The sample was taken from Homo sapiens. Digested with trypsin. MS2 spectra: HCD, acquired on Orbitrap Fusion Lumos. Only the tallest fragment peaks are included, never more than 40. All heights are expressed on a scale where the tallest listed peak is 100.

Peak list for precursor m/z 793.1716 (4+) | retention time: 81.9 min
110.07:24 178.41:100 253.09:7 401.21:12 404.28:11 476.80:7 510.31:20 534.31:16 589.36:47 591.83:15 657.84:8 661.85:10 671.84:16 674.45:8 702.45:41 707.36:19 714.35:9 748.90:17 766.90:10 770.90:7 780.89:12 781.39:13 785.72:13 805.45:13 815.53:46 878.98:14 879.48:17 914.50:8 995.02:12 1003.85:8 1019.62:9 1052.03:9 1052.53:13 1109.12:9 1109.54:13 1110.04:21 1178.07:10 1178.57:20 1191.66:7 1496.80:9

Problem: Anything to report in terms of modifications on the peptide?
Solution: Yes, the peptide carries a TMTpro tag on the N-terminus, carbamidomethylation on C9 and a TMTpro tag on K20.

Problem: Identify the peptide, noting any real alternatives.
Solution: (tmtpro)-VANILHDDC(cam)AFLSAFGDVSK(tmtpro)PER (very strong, 99%)

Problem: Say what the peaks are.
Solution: {"401.21": "y(3)", "1019.62": "y(6)", "510.31": "y(6)^2", "1191.66": "y(8)", "1496.80": "y(11)", "748.90": "y(11)^2", "805.45": "y(12)^2", "878.98": "y(13)^2", "914.50": "y(14)^2", "1052.03": "y(16)^2", "1109.54": "y(17)^2", "1178.07": "y(18)^2", "785.72": "y(18)^3", "404.28": "b(1)", "589.36": "b(3)", "702.45": "b(4)", "815.53": "b(5)", "476.80": "b(6)^2", "534.31": "b(7)^2", "591.83": "b(8)^2", "671.84": "b(9)^2", "707.36": "b(10)^2", "780.89": "b(11)^2", "674.45": "a(4)", "253.09": "int. HD", "110.07": "imm. H", "781.39": "b(11)^2 isotope", "879.48": "y(13)^2 isotope", "1052.53": "y(16)^2 isotope", "1110.04": "y(17)^2 isotope", "1178.57": "y(18)^2 isotope"}

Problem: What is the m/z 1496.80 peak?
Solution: The peak at m/z 1496.80 belongs to y(11), i.e. the last 11 residues (SAFGDVSKPER), charge 1+.

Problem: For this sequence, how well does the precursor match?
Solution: Compared with the calculated m/z (793.1704), the error amounts to +1.6 ppm.